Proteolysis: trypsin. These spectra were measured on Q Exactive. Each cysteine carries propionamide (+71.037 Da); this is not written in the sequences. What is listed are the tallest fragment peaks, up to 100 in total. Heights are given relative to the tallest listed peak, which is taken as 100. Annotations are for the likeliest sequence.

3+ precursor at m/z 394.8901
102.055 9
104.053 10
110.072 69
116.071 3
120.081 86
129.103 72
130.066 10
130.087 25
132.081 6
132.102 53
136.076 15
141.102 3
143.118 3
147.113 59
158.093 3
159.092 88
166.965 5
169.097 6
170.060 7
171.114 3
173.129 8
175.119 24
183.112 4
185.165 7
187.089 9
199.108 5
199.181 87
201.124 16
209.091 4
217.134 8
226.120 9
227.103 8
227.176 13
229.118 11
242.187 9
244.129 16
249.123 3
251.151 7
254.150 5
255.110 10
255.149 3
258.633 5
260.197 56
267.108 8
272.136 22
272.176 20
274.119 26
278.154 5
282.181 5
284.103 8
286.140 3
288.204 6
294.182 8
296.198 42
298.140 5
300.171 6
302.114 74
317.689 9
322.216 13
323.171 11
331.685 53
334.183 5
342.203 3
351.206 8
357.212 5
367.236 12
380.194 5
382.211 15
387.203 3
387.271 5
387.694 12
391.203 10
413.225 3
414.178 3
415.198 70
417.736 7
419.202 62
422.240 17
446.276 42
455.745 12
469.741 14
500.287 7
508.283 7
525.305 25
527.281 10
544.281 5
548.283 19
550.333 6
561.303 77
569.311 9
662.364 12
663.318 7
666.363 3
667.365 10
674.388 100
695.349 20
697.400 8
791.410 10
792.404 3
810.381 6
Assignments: y1 +L (132.102) | b2 +KD (244.129) | b5 +PAL (525.305) | b6 +H (662.364) | b6^2 (331.685) | b7 +E (791.410) | b8^2 +F (469.741) | y2-H2O (227.176) | b2-H2O (226.120) | b2-NH3 (227.103) | b3-H2O (323.171) | b5-NH3 (508.283) | b5-H2O^2 (254.150) | b7-H2O^2 (387.203) | b7-NH3^2 (387.694) | int PAL (282.181) | int LHE (380.194) | int HEF (414.178) | int PALHE (548.283) | int PALHEF (695.349) | immonium E (102.055) | immonium H (110.072) | immonium F (120.081)
Shortlist:
  KDPALHEFLL: almost certain
Mods: none
Chemical formula: C56H87N13O15
Calculated monoisotopic mass: 1181.6445 Da
Precursor mass error: +3.4 ppm
Matched intensity: 25%
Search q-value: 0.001
Observed mass: 1181.648 Da